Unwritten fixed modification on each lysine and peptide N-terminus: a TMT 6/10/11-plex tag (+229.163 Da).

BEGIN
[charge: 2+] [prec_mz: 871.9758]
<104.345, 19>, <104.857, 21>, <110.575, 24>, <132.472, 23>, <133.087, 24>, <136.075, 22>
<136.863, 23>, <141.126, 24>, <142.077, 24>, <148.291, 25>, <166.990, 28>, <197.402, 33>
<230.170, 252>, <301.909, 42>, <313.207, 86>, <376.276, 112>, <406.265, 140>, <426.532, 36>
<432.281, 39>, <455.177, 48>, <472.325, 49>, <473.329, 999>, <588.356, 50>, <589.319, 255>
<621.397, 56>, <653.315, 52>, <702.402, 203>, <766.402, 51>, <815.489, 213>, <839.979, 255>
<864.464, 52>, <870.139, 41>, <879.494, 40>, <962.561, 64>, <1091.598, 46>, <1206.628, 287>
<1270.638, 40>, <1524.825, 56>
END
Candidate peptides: {"M[+15.9949]FEIIFEDPK": 0.99}
Modified residues: oxidation on M1; Chemical formula: C76[13C]8H129N13[15N]2O22S; Monoisotopic mass: 1741.9366 Da; Mass error: +0.2 ppm; Share of listed intensity explained: 77%; Bonds covered: 6 of 9; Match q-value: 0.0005; Protein match: Bifunctional glutamate/proline--tRNA ligase (EPRS1, A0A8P0SFT2); Species: Canis lupus; Precursor neutral mass: 1741.937 Da; Order not fixed by the main ion series: M1-E3, F6-E7
Assignments:
- intact tag, 230.170
- y1, 376.276
- y2, 473.329
- y3, 588.356
- b3-CH4SO, 589.319
- b3, 653.315
- b4-CH4SO, 702.402
- b4, 766.402
- b5-CH4SO, 815.489
- precursor-CH4SO^2, 839.979
- y5, 864.464
- b5, 879.494
- b6-CH4SO, 962.561
- b7-CH4SO, 1091.598
- b8-CH4SO, 1206.628
- b8, 1270.638

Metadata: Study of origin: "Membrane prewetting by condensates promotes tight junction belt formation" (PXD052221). This one is from Canis lupus familiaris. Recorded for this sample: strain: MDCK-II. The proteins had been digested by trypsin. The instrument was Orbitrap Fusion Lumos.